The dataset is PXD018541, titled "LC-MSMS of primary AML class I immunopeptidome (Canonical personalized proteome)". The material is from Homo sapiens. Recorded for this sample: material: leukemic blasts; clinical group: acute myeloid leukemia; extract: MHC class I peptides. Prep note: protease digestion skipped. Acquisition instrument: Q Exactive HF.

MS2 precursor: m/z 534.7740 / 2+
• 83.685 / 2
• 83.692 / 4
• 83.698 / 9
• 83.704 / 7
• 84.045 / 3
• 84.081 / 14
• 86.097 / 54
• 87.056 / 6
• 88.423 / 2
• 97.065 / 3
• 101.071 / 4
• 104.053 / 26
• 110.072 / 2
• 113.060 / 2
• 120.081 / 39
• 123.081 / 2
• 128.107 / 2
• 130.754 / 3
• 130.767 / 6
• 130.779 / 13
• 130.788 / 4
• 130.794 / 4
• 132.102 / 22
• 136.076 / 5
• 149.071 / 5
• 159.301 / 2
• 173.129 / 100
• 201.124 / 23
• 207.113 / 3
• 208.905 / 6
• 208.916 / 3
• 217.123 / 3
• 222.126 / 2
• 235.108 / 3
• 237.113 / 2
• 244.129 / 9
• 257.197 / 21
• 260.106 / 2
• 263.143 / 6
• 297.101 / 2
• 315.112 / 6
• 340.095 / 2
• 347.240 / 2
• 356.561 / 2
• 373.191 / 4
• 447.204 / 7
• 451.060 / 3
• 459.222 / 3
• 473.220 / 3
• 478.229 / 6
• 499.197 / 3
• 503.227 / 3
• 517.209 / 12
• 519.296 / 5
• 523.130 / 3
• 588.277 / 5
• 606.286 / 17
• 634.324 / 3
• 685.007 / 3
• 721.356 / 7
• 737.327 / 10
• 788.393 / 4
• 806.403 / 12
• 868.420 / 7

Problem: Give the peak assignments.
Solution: {"132.10": "y1 +I", "263.14": "y2 +M", "519.30": "y4 +KQ", "634.32": "y5 +D", "721.36": "y6 +S", "868.42": "y7 +F", "201.12": "b2 +SL", "806.40": "b7", "373.19": "y3-H2O", "788.39": "b7-H2O", "173.13": "a2", "207.11": "int(FS-CO)", "235.11": "int(FS)", "244.13": "int(DK)", "260.11": "int(QM)", "459.22": "int(SDKQ)", "478.23": "int(FSDK)", "503.23": "int(DKQM)", "84.05": "immonium Q-NH3", "84.08": "immonium K-NH3", "86.10": "immonium L/I", "101.07": "immonium Q", "104.05": "immonium M", "120.08": "immonium F"}

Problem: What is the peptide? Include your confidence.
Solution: SLFSDKQMI [99%]

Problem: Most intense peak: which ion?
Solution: Peak m/z 173.129 -> a2: the first 2 residues (SL), charge 1+, minus CO.